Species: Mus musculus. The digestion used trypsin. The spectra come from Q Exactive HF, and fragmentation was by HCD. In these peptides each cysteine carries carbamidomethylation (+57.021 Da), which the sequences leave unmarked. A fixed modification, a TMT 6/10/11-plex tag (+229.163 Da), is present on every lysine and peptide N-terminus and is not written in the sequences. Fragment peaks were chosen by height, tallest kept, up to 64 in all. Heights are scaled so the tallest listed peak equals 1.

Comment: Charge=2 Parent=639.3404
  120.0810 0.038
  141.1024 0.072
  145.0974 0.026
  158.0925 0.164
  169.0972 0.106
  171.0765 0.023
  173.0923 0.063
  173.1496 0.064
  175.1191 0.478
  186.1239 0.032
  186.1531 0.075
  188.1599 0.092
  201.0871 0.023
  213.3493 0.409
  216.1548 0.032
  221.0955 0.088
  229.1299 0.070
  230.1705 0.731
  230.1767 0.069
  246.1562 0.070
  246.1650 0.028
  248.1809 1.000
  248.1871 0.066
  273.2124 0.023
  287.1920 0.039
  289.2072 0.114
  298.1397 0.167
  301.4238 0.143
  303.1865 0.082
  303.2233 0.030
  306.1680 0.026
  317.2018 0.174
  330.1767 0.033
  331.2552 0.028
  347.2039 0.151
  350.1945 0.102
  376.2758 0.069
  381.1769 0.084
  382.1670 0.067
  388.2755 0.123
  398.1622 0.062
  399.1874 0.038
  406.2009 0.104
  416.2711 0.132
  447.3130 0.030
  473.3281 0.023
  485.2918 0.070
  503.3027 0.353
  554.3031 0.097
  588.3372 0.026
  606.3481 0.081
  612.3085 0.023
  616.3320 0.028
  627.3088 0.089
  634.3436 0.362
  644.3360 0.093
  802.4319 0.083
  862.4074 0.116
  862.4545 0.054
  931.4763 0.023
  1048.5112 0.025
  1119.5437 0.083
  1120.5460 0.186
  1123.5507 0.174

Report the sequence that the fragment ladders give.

The uncharged mass of the precursor at m/z 639.3404 (2+) is 1276.666 Da.

y ladder from the C-terminus, baseline water + proton = 19.018:
y1 175.1191: +156.1013 = R
y2 246.1562: +71.0371 = A
y3 347.2039: +101.0477 = T
y(n) 644.3360: +297.1321 = an unresolved gap
y(n) 862.4074: +218.0714 = a gap consistent with A + M(+15.99), or M + S
End of the y ladder to MH+: 415.27 = a gap consistent with S + V, after taking off the terminal +229.16

b ions read from the N-terminal end; the starting point is a proton (1.007):
b1 317.2018: +316.1945 = S with the terminal +229.16
b2 416.2711: +99.0693 = V
b3 503.3027: +87.0316 = S
b4 634.3436: +131.0409 = M
b6 802.4319: +168.0883 = a gap consistent with A + P
b7 931.4763: +129.0444 = E
MH+ minus water minus the last b ion: 328.19 = an unresolved gap

These singly charged ions give only part of the sequence: SVSM{168.0883}ETAR.

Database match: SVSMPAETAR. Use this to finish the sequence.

PA accounts for the 168.0883 gap (calc. 168.090).
Its calculated mass is 1276.665 Da, and the precursor gives 1276.666.

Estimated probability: 99%
Labelled peaks: 175.1191 -> y1; 246.1562 -> y2; 347.2039 -> y3; 644.3360 -> y6; 862.4074 -> y8; 317.2018 -> b1; 416.2711 -> b2; 503.3027 -> b3; 634.3436 -> b4; 802.4319 -> b6; 931.4763 -> b7; 158.0925 -> y1-NH3; 229.1299 -> y2-NH3; 330.1767 -> y3-NH3; 627.3088 -> y6-NH3; 485.2918 -> b3-H2O; 616.3320 -> b4-H2O; 289.2072 -> a1; 388.2755 -> a2; 606.3481 -> a4; 298.1397 -> PAE internal; 399.1874 -> PAET internal; 230.1705 -> whole tag